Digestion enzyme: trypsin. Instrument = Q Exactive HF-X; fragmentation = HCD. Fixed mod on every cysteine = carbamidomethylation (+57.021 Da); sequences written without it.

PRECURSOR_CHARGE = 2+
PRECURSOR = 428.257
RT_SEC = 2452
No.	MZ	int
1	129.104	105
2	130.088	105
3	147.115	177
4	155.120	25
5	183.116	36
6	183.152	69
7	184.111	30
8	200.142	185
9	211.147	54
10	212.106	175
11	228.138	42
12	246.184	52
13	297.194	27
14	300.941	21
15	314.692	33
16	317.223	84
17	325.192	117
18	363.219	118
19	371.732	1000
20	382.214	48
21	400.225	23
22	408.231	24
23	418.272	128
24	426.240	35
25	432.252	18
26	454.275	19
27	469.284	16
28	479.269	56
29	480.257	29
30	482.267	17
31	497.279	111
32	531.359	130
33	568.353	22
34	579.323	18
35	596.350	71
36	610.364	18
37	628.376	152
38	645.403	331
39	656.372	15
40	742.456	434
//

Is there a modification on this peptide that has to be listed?
Negative.

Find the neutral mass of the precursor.
Result 854.499 Da; calc: (m/z − 1.00728) × 2.

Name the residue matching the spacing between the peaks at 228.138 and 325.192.
The interval measures 97.054 and matches proline (P), residue mass 97.053.

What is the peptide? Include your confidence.
NLPVDGLK
Estimated confidence: near certain

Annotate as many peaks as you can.
y1 (147.115), y3 (317.223), y4 (432.252), y6 (628.376), y6^2 (314.692), b2 (228.138), b3 (325.192), y1-H2O (129.104), y1-NH3 (130.088), y6-H2O (610.364), a2 (200.142), a3 (297.194), int PVDGL (482.267)
Likely interfering peptide: IPNITAVK (2+), giving b2 (211.147), y2 (246.184), y4 (418.272), y5 (531.359), y6 (645.403), y7 (742.456)